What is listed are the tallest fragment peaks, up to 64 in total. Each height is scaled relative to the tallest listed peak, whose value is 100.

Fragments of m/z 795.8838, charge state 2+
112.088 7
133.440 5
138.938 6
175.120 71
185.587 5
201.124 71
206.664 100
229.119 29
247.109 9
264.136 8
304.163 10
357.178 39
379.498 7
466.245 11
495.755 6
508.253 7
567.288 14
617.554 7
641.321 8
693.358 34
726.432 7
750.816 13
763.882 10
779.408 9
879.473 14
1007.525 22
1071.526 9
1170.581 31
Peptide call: DIQYQM(+15.99)TKTYQR (prob. 0.99)
Modifications: oxidation on M6; Chemical formula: C68H107N19O23S; Theoretical neutral mass: 1589.7508 Da; Mass error: +1.4 ppm; Bonds covered: 6 of 11; Precursor neutral mass: 1589.753 Da; Order taken from the database: D1-I2, Q5-K8, Y10-Q11
Explained peaks: 175.120 [y1] | 201.124 [a2] | 357.178 [b3] | 229.119 [b2] | 1007.525 [y8-CH4SO] | 567.288 [y4] | 879.473 [y7-CH4SO] | 466.245 [y3] | 763.882 [parent-CH4SO++] | 1071.526 [y8] | 779.408 [y6-NH3] | 112.088 [immonium R-NH3]

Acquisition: The sample analysed here came from Pyrococcus furiosus. Conditions of this sample: material: His-tag affinity eluate from cell lysate; genotype: His-tagged rpoD (RNA polymerase subunit D); treatment: pulldown bait: His-tagged RNA polymerase; time: 12 hours growth; medium: half-strength SME with yeast extract, peptone, pyruvate; setting: 95 °C, anaerobic. Cleaved with trypsin. These spectra were measured on Q Exactive HF.